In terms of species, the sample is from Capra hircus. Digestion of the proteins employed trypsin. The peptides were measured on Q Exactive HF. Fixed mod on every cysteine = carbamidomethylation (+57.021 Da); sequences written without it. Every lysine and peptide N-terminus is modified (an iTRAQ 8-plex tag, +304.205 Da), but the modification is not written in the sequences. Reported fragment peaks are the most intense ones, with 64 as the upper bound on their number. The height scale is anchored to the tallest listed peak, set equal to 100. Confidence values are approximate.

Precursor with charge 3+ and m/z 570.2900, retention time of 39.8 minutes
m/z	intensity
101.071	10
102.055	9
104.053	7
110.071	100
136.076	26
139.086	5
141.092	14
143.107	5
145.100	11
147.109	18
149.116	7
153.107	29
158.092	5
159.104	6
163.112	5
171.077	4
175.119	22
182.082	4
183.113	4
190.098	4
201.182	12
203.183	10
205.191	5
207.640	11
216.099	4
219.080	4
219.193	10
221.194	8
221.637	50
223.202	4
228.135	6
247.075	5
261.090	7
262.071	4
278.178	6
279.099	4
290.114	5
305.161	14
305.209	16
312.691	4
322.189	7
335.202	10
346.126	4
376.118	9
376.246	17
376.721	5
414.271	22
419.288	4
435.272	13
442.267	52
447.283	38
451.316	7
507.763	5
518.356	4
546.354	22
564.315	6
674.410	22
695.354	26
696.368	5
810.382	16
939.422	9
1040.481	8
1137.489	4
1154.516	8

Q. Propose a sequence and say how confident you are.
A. HLNTEDMEIFR
Certainty: 0.99
Alternative assignments: none in contention

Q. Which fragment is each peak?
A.
y1: 175.119
y2: 322.189
y3: 435.272
y4: 564.315
y5: 695.354
y6: 810.382
y7: 939.422
y8: 1040.481
y9: 1154.516
b1: 442.267
b1++: 221.637
b2++: 278.178
b3++: 335.202
b6++: 507.763
y1-NH3: 158.092
y2-NH3: 305.161
y9-NH3: 1137.489
b4-H2O++: 376.721
a1: 414.271
int. NT: 216.099
int. DM-CO: 219.080
int. LN: 228.135
int. DM: 247.075
int. ME: 261.090
int. TED: 346.126
int. EDM: 376.118
Imm-E: 102.055
Imm-M: 104.053
Imm-H: 110.071

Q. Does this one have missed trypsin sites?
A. There are none.